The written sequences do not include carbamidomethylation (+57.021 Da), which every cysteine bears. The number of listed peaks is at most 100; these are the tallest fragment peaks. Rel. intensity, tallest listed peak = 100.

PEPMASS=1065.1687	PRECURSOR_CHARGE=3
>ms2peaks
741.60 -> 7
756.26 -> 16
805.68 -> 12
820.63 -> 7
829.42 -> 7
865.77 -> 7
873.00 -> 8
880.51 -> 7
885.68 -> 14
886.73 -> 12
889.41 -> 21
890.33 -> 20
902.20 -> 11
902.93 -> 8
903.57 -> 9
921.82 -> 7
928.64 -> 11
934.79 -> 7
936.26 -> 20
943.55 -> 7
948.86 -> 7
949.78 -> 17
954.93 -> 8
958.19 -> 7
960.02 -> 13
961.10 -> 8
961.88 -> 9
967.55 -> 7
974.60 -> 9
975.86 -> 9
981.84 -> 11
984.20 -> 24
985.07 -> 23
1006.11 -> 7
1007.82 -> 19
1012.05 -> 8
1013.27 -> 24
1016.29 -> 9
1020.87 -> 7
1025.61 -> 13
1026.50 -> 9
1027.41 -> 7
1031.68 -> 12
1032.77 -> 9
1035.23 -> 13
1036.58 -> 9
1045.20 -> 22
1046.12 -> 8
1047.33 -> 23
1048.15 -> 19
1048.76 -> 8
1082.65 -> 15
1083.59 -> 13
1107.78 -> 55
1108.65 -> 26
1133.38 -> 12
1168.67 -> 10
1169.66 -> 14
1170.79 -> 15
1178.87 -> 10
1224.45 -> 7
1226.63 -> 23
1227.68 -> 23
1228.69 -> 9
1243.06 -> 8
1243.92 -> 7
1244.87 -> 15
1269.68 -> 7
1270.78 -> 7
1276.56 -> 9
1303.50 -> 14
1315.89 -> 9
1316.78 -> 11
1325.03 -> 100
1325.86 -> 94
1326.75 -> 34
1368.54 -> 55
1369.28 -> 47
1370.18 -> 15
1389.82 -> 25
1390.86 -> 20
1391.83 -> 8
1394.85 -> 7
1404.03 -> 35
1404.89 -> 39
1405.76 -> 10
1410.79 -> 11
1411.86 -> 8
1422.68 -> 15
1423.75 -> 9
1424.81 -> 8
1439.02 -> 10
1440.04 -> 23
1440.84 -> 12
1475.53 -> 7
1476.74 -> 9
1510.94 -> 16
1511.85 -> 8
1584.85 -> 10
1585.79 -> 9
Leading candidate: SSAAAASPSEASDKLHVCVVGSGPAGFYTVDR (confidence 99%)
Elemental formula: C136H213N39O48S | Calculated monoisotopic mass: 3192.5146 Da | Matched intensity: 24% | Cleavages seen: 12 of 31 | Neutral mass: 3192.484 Da | Stretches of unproven order: S1-A5, P8-D13, L15-V17, A25-R32
Identified fragments:
b(16)(2+) or b(24)(3+) 756.26
b(17)(2+) 805.68
b(18)(2+) 885.68
y(8) 928.64
y(18)(2+) 967.55
b(21)(2+) 1013.27
y(9) 1025.61
y(9)+i 1026.50
y(19)(2+) 1031.68
y(10) 1082.65
y(11) 1169.66
y(12) 1226.63
y(25)(2+) 1325.03
y(26)(2+) 1368.54
y(27)(2+) 1404.03
y(15) 1584.85
y(15)+i 1585.79

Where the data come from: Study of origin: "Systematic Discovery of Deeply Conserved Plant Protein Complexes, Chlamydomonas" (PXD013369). Species sampled: Chlamydomonas reinhardtii. Digestion enzyme: trypsin. Fragments were measured at unit resolution, so match them within 0.5 m/z.